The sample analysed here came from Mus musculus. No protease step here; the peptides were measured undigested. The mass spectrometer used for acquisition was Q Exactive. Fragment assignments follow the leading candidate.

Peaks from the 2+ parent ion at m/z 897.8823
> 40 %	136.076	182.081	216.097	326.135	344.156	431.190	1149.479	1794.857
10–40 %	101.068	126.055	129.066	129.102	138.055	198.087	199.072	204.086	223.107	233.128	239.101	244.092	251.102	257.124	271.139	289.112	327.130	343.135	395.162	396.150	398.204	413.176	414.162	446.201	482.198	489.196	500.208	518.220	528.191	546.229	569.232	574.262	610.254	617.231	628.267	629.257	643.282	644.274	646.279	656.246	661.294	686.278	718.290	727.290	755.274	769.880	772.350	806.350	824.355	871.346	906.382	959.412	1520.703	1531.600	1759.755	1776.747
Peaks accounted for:
y1	182.08
y2	239.10
y3	326.14
y4	489.20
y10	1149.48
b2	216.10
b3	344.16
b4	431.19
b5	518.22
b6	646.28
b8	906.38
y6-H2O	686.28
y8-H2O	871.35
b2-H2O	198.09
b2-NH3	199.07
b3-NH3	327.13
b4-H2O	413.18
b4-NH3	414.16
b5-H2O	500.21
b6-H2O	628.27
b6-NH3	629.26
int. SY-CO	223.11
int. SY	251.10
int. QQ	257.12
int. QPYG	446.20
int. PYGQQ	574.26
int. PYGQQS	661.29
immonium Y	136.08
Proposed peptide: SQQSSQPYGQQSYSGY
Assignment confidence: 99%
Mods: none
Theoretical neutral mass: 1793.7493 Da
Stretches of unproven order: S1-Q2, P7-Y8, G9-S12